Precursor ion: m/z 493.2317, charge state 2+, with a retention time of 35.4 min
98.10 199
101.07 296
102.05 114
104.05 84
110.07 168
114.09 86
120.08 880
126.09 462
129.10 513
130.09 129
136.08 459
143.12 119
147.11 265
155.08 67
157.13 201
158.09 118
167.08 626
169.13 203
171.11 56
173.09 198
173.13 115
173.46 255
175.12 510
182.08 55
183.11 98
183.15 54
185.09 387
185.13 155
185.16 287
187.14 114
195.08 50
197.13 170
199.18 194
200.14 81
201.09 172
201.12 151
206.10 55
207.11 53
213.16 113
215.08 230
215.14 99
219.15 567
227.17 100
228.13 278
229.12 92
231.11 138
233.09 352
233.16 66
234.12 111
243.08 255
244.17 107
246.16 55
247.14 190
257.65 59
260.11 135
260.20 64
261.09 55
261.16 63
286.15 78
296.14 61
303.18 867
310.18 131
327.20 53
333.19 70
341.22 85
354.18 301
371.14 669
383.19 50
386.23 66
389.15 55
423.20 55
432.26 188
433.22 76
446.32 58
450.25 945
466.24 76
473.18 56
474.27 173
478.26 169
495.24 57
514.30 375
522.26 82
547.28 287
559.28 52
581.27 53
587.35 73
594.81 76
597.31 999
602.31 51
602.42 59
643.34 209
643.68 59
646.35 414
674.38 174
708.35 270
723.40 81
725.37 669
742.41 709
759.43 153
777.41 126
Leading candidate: EMQFFGAR (99%)
Elemental formula: C44H64N12O12S | Calculated mass: 984.4487 Da | Precursor error: +0.1 ppm | Precursor neutral mass: 984.449 Da
Fragment ions:
| m/z | ion |
|---|---|
| 101.07 | imm. Q |
| 102.05 | a1 |
| 104.05 | imm. M |
| 120.08 | imm. F |
| 158.09 | y1-NH3 |
| 175.12 | y1 |
| 233.09 | a2 |
| 243.08 | b2-H2O |
| 246.16 | y2 |
| 261.09 | b2 |
| 286.15 | y3-NH3 |
| 303.18 | y3 |
| 371.14 | b3-H2O |
| 389.15 | b3 |
| 423.20 | QFF internal |
| 433.22 | y4-NH3 |
| 450.25 | y4 |
| 597.31 | y5 |
| 708.35 | y6-NH3 |
| 725.37 | y6 |

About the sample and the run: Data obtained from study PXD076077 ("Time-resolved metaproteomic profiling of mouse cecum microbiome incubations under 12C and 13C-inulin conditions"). The protein sample was treated with trypsin for digestion. Acquisition details: instrument Orbitrap Fusion, fragmentation HCD.